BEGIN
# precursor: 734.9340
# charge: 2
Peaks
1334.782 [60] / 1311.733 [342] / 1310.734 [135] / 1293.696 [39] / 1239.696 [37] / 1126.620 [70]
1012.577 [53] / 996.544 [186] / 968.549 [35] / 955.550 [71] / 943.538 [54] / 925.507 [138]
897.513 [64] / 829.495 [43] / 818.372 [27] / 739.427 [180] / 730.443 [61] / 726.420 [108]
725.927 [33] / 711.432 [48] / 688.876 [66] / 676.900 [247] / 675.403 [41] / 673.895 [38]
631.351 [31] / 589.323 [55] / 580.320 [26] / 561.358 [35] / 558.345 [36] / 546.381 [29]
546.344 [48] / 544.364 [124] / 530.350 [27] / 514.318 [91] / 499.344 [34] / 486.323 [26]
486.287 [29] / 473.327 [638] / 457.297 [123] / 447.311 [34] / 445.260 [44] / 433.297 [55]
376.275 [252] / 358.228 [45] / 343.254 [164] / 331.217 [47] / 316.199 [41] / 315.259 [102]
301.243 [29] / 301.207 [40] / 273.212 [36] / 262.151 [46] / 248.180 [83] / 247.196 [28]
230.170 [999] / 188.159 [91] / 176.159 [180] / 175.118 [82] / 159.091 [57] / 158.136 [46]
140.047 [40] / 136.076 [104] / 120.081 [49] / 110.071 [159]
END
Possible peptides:
* (+229.16)-LNGPGAWAPK(+229.16) (confidence 0.90)
Mods: a TMT 6/10/11-plex tag on the N-terminus and a TMT 6/10/11-plex tag on K10
Formula: C63[13C]8H111N15[15N]2O16
Calculated monoisotopic mass: 1467.8604 Da
Explained intensity: 57%
Backbone bonds with an ion: 7 of 9
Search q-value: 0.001
Taxon: Nematostella vectensis
Ion assignments: 159.091: imm. W, 230.170: tag ion, 315.259: a1, 343.254: b1, 376.275: y1, 457.297: b2, 473.327: y2, 486.323: a3, 514.318: b3, 544.364: y3, 711.432: a6, 725.927: parent-H2O++, 726.420: parent-NH3++, 730.443: y4, 739.427: b6, 897.513: a7, 925.507: b7, 955.550: y7, 968.549: a8, 996.544: b8, 1012.577: y8, 1126.620: y9

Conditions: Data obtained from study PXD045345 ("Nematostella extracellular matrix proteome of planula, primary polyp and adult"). In terms of species, the sample is from Nematostella vectensis. Conditions of this sample: material: decellularized mesoglea (extracellular matrix). The peptides come from proteins digested with trypsin. The mass spectrometer used for acquisition was Q Exactive.